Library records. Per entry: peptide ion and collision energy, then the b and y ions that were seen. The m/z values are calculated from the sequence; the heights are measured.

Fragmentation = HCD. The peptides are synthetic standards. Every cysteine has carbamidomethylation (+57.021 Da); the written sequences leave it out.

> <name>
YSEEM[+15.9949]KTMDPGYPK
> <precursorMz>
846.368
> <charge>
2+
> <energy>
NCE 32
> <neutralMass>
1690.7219
147.113:7 y1
244.166:73 y2
251.103:2 b2
407.229:6 y3
464.250:2 y4
509.188:6 b4
561.303:100 y5
656.223:4 b5
676.330:4 y6
721.321:2 y12 2+
784.318:4 b6
807.371:4 y7
885.366:4 b7
908.418:9 y8
1016.406:2 b8
1036.513:6 y9
1131.433:24 b9
1183.549:1 y10
1285.508:4 b11
1448.571:5 b12

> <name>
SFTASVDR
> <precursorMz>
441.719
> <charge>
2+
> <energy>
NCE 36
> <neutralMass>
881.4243
175.119:62 y1
235.108:26 b2
290.146:11 y2
336.155:3 b3
389.214:11 y3
476.246:59 y4
547.283:59 y5
648.331:100 y6

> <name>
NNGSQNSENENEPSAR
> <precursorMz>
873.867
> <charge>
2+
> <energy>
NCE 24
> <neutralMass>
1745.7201
175.119:9 y1
229.093:18 b2
246.156:6 y2
286.115:7 b3
333.188:5 y3
373.147:9 b4
430.241:100 y4
501.205:8 b5
559.283:13 y5
615.248:7 b6
673.326:17 y6
687.798:5 y12 2+
702.280:4 b7
731.314:5 y13 2+
759.824:15 y14 2+
802.369:13 y7
816.846:8 y15 2+
831.323:4 b8
916.412:26 y8
945.366:4 b9
1045.454:15 y9
1074.408:4 b10
1132.487:27 y10
1188.451:3 b11
1246.529:28 y11
1317.494:19 b12
1374.588:11 y12
1461.620:8 y13
1501.579:1 b14
1518.641:10 y14
1572.616:2 b15

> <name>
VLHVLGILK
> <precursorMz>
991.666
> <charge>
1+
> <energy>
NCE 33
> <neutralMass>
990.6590
147.113:2 y1
213.160:1 b2
260.197:7 y2
350.219:100 b3
430.302:11 y4
449.287:65 b4
543.386:36 y5
562.371:31 b5
619.393:75 b6
642.455:19 y6
732.477:59 b7
779.514:18 y7
845.561:22 b8
892.598:2 y8

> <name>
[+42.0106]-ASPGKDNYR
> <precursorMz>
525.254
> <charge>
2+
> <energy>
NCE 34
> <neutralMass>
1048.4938
175.119:4 y1
201.087:5 b2
338.182:2 y2
348.177:5 y5 2+
376.688:8 y6 2+
425.214:100 y7 2+
452.225:13 y3
468.730:29 y8 2+
567.252:17 y4
695.347:8 y5
752.369:32 y6
849.421:28 y7
936.453:3 y8

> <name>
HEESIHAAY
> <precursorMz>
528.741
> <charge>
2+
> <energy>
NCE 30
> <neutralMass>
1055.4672
182.081:8 y1
253.118:5 y2
267.109:11 b2
367.167:100 b6 2+
396.151:2 b3
402.685:79 b7 2+
438.204:46 b8 2+
461.214:5 y4
483.183:2 b4
596.267:19 b5
733.326:7 b6
790.373:4 y7
804.363:2 b7
919.416:6 y8

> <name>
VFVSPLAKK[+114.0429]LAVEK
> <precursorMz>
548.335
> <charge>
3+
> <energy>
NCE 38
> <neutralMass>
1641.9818
147.113:38 y1
247.144:97 b2
276.155:29 y2
375.224:21 y3
446.261:28 y4
500.811:17 y8 2+
557.353:13 y9 2+
559.345:22 y5
605.880:100 y10 2+
649.396:51 y11 2+
698.930:14 y12 2+
772.464:9 y13 2+
801.483:32 y6
929.578:28 y7
1000.615:42 y8
1113.699:18 y9
1210.752:17 y10

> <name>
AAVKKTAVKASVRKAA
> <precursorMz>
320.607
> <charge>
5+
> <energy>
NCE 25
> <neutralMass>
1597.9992
143.081:14 b2
145.097:7 y3 2+
161.092:5 y2
277.512:3 y8 3+
289.187:7 y3
310.535:6 y9 3+
316.198:28 y6 2+
334.214:7 y10 3+
351.716:56 y7 2+
367.896:6 y11 3+
410.594:24 y12 3+
415.764:69 y8 2+
445.288:5 y4
449.298:4 b9 2+
453.293:100 y13 3+
465.298:26 y9 2+
480.312:13 b14 3+
486.316:55 y14 3+
500.817:24 y10 2+
544.357:11 y5
551.341:50 y11 2+
599.388:8 b6
615.388:56 y12 2+
631.389:59 y6
670.425:4 b7
702.426:66 y7
830.521:15 y8
929.589:4 y9

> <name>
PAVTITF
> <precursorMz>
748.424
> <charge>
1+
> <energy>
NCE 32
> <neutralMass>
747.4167
166.086:15 y1
169.097:100 b2
267.134:37 y2
268.166:86 b3
369.213:91 b4
482.297:13 b5
583.345:10 b6

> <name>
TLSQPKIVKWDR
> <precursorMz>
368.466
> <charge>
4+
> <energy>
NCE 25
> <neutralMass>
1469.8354
175.119:6 y1
215.139:5 b2
238.616:1 y3 2+
290.146:3 y2
302.664:2 y4 2+
347.878:5 y8 3+
408.740:2 y6 2+
419.575:27 y10 3+
457.270:14 y11 3+
472.787:5 y7 2+
476.225:19 y3
521.314:100 y8 2+
585.343:2 y9 2+
604.320:9 y4
628.859:21 y10 2+
703.389:8 y5
816.473:10 y6
867.530:2 b8
944.568:2 y7
1041.620:2 y8

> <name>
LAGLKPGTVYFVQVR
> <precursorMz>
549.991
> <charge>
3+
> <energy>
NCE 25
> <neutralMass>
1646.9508
175.119:3 y1
185.128:23 b2
242.150:4 b3
251.161:2 y4 2+
274.187:4 y2
324.695:7 y5 2+
355.234:4 b4
369.729:1 b8 2+
402.246:21 y3
406.227:13 y6 2+
419.263:5 b9 2+
483.329:2 b5
500.795:4 b10 2+
501.314:39 y4
574.329:3 b11 2+
583.322:2 y10 2+
647.369:10 y11 2+
648.383:55 y5
703.911:2 y12 2+
732.422:100 y13 2+
738.451:19 b8
767.941:58 y14 2+
811.446:39 y6
837.519:39 b9
910.515:2 y7
1000.583:14 b10
1147.651:4 b11
1165.636:20 y10

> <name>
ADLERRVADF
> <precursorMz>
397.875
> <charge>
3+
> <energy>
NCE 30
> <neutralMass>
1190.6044
166.086:19 y1
187.071:11 b2
281.113:4 y2
371.204:5 b6 2+
382.214:13 y6 2+
420.738:46 b7 2+
446.735:5 y7 2+
456.257:6 b8 2+
503.277:70 y8 2+
513.770:73 b9 2+
560.791:100 y9 2+